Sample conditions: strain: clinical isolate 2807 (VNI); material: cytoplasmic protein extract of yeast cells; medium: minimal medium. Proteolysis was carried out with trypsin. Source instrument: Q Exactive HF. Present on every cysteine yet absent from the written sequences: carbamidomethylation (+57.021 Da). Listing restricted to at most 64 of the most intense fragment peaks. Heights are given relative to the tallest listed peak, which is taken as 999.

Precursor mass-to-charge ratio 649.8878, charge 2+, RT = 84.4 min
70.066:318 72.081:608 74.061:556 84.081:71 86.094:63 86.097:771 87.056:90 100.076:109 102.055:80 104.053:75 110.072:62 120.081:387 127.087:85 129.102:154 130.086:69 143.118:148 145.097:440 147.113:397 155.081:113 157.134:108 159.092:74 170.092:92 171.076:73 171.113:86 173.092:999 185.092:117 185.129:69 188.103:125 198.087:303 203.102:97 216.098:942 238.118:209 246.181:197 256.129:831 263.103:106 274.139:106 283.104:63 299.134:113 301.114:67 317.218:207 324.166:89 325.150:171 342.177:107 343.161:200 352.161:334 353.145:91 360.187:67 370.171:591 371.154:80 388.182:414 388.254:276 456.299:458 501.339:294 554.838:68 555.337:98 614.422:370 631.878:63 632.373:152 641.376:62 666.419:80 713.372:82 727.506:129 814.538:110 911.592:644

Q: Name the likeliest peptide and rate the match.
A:
1. ATTNPSLILAAVK (99%)

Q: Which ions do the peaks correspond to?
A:
- 147.113: y1
- 246.181: y2
- 317.218: y3
- 388.254: y4
- 501.339: y5
- 614.422: y6
- 727.506: y7
- 814.538: y8
- 911.592: y9
- 456.299: y9++
- 173.092: b2
- 274.139: b3
- 388.182: b4
- 129.102: y1-H2O
- 130.086: y1-NH3
- 554.838: y11-H2O++
- 155.081: b2-H2O
- 256.129: b3-H2O
- 370.171: b4-H2O
- 371.154: b4-NH3
- 145.097: a2
- 360.187: a4
- 641.376: precursor-NH3++
- 143.118: internal AV-CO
- 157.134: internal LA-CO
- 171.113: internal AV
- 185.092: internal PS
- 185.129: internal LA
- 188.103: internal TN-CO
- 198.087: internal TN-H2O
- 203.102: internal TT
- 216.098: internal TN
- 299.134: internal NPS
- 70.066: imm. P
- 72.081: imm. V
- 74.061: imm. T
- 84.081: imm. K-NH3
- 86.097: imm. L/I
- 87.056: imm. N